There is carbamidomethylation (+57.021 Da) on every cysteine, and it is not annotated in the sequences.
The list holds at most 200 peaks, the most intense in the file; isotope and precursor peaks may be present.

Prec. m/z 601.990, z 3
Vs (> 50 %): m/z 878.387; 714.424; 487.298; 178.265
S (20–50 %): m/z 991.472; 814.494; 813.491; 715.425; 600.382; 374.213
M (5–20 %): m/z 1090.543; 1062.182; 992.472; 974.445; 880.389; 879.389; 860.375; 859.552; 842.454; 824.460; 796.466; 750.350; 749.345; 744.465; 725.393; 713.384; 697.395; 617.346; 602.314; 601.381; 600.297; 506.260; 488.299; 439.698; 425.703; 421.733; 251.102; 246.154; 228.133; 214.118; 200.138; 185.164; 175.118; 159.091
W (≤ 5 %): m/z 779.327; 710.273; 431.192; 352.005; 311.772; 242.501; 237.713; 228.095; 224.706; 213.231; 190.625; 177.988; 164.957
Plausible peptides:
1) DYKVDQEIVNIIQAR, probability 99%
PTMs: none | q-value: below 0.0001 | From protein: NADH dehydrogenase [ubiquinone] 1 beta subcomplex subunit 10 (NDUFB10, A0A096NKY8) | Residues: 95-109 | Measured neutral mass: 1802.948 Da
Matched peaks: 175.118 is y1, 200.138 is int NI-CO, 214.118 is int VN, 228.133 is int NI, 246.154 is y2, 251.102 is a2, 374.213 is y3, 439.698 is b7++, 487.298 is y4, 488.299 is y4 isotope, 506.260 is b4, 600.382 is y5, 601.381 is y5 isotope, 697.395 is y6-NH3, 714.424 is y6, 715.425 is y6 isotope, 749.345 is b6, 750.350 is b6 isotope, 796.466 is y7-NH3, 813.491 is y7, 814.494 is y7 isotope, 860.375 is b7-H2O, 878.387 is b7, 879.389 is b7 isotope, 880.389 is b7 2nd isotope, 974.445 is b8-NH3, 991.472 is b8, 992.472 is b8 isotope, 1090.543 is b9

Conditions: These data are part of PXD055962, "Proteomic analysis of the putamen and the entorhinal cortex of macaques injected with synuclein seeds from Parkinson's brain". The sample: organism: Papio (baboon). For digestion, trypsin was used. MS instrument: Orbitrap Fusion Lumos | fragmentation: HCD.